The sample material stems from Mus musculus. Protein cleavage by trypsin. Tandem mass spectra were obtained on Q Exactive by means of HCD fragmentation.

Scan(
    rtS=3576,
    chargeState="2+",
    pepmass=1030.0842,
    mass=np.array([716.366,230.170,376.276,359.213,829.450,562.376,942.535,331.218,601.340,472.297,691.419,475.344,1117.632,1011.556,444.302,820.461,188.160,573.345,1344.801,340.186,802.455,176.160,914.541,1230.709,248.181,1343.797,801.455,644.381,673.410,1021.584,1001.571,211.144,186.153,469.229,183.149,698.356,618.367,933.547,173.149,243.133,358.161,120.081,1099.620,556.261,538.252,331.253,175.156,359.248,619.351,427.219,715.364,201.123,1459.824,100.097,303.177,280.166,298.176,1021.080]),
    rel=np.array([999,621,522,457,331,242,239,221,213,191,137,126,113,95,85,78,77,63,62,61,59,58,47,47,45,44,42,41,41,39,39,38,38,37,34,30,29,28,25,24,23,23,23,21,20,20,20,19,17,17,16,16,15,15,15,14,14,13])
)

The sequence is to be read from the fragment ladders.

The neutral mass is 2058.154 Da for the 2+ precursor at m/z 1030.0842.

Reading from the C-terminal end, the y series starts at water plus a proton (19.018):
y1 376.276: +357.258 = K(+229.16)
y2 475.344: +99.068 = V
y3 562.376: +87.032 = S
y4 691.419: +129.043 = E
y5 820.461: +129.042 = E
y6 933.547: +113.086 = L/I
y8 1117.632: +184.085 = a gap that may be P + S (this step gives no order)
y9 1230.709: +113.077 = L/I
y10 1343.797: +113.088 = L/I
Spacing between the final y ion and MH+: 715.36 = an open gap

b-ion series, N-terminus onward, starting at 1.007 (a proton):
b1 359.213: +358.206 = E with the terminal +229.16
b2 472.297: +113.084 = L/I
b3 601.340: +129.043 = E
b4 716.366: +115.026 = D
b5 829.450: +113.084 = L/I
b6 942.535: +113.085 = L/I

Partial sequence: (tmt)-ELEDLL[184.085 Da]LEESVK(tmt). I and L are not distinguished.

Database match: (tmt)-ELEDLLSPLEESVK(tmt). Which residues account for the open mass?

184.085 = SP (calculated 184.085)
Peptide mass: 2058.150 Da (calculated).

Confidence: 99%
Matched peaks: 716.366 is b4 | 230.170 is cleaved tag | 376.276 is y1 | 359.213 is b1 | 829.450 is b5 | 562.376 is y3 | 942.535 is b6 | 331.218 is a1 | 601.340 is b3 | 472.297 is b2 | 691.419 is y4 | 475.344 is y2 | 1117.632 is y8 | 1011.556 is b7-H2O | 444.302 is a2 | 820.461 is y5 | 573.345 is a3 | 1344.801 is y10 isotope | 340.186 is internal PLE | 802.455 is y5-H2O | 914.541 is a6 | 1230.709 is y9 | 1343.797 is y10 | 801.455 is a5 | 673.410 is y4-H2O | 211.144 is internal PL | 469.229 is internal PLEE | 183.149 is internal PL-CO | 698.356 is b4-H2O | 933.547 is y6 | 243.133 is internal LE | 358.161 is internal LED | 1099.620 is y8-H2O | 556.261 is internal PLEES | 359.248 is y1-NH3 | 427.219 is internal SPLE | 201.123 is internal LS | 280.166 is internal LSP-H2O | 298.176 is internal LSP | 1021.080 is precursor-H2O^2